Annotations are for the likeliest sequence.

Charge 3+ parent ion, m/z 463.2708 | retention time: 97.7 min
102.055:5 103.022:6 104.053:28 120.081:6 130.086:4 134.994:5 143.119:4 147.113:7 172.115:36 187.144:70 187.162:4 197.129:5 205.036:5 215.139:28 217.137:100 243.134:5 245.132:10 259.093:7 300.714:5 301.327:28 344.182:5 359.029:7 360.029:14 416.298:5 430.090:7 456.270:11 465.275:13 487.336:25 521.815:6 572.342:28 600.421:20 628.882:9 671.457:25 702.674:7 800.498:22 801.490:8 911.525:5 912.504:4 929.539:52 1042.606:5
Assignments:
mz,ion
147.113,y1 +K
416.298,y3 +RL
487.336,y4 +A
600.421,y5 +L
300.714,y5(2+)
671.457,y6 +A
800.498,y7 +E
929.539,y8 +E
465.275,y8(2+)
521.815,y9(2+) +I
572.342,y10(2+) +T
628.882,y11(2+) +I
245.132,b2 +MI
130.086,y1-NH3
911.525,y8-H2O
456.270,y8-H2O(2+)
217.137,a2
187.144,internal-IT-CO
197.129,internal-IT-H2O
215.139,internal-IT
243.134,internal-IE
259.093,internal-EE
344.182,internal-TIE
102.055,imm(E)
104.053,imm(M)
Peptide: MITIEEALARLK [high, 99%]
Modifications: none | Theoretical neutral mass: 1386.7905 Da | Explained intensity: 77% | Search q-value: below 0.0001 | Precursor neutral mass: 1386.791 Da

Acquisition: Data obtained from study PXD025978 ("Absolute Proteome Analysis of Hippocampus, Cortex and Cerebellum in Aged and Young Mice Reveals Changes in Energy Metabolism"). Origin (species): Mus musculus. The proteins were cleaved with trypsin. Acquisition: HCD on Q Exactive HF.